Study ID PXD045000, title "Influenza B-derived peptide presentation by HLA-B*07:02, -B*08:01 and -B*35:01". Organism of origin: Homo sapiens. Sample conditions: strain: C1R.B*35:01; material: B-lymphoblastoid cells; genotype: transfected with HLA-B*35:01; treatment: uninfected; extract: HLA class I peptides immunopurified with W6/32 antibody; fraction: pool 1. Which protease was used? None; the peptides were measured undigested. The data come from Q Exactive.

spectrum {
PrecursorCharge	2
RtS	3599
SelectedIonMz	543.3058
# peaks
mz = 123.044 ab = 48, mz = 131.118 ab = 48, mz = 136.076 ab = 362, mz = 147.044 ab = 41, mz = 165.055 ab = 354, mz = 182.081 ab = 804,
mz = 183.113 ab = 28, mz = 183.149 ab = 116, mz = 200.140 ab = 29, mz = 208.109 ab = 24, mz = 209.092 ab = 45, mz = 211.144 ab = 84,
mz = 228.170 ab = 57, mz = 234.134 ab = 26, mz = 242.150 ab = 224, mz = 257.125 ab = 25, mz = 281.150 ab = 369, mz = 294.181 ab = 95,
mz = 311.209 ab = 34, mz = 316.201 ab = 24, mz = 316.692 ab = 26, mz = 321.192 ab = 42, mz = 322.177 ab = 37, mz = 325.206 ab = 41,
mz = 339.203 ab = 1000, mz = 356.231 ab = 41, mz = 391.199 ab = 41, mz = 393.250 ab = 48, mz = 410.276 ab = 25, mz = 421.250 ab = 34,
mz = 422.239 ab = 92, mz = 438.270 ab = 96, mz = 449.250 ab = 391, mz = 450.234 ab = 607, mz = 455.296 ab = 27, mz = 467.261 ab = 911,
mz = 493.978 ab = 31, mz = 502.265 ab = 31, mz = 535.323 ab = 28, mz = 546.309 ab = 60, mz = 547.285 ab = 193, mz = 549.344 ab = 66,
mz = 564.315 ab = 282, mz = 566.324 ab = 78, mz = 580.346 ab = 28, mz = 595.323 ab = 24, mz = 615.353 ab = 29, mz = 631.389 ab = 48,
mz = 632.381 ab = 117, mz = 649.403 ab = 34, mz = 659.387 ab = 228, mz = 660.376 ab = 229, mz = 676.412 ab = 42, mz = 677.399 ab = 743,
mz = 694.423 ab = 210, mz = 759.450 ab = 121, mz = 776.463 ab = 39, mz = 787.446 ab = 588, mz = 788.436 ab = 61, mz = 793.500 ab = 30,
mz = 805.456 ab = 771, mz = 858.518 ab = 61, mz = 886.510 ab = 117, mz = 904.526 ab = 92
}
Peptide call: QPLQPLQVY - 99%
Molecular formula: C51H80N12O14
Monoisotopic mass: 1084.5917 Da
Error: +4.9 ppm
Matched intensity: 81%
Protein match: Histone deacetylase 5 (HDAC5, Q9UQL6)
Location: 634-642
Protein's organism: Homo sapiens
Measured neutral mass: 1084.597 Da
Order taken from the database: Q1-L3
Labelled peaks:
ion	m/z
immonium Y	136.076
y1	182.081
int. PL-CO	183.149
b2-H2O	208.109
b2-NH3	209.092
int. PL	211.144
int. LQ	242.150
y2	281.150
a3	311.209
b3-H2O	321.192
b3-NH3	322.177
b3	339.203
y3-H2O	391.199
int. PLQV	438.270
b4-H2O	449.250
b4-NH3	450.234
b4	467.261
b5-H2O	546.309
b5-NH3	547.285
int. PLQPL	549.344
b5	564.315
a6	649.403
b6-H2O	659.387
b6-NH3	660.376
b6	677.399
b7-H2O	787.446
b7-NH3	788.436
b7	805.456
b8-H2O	886.510
b8	904.526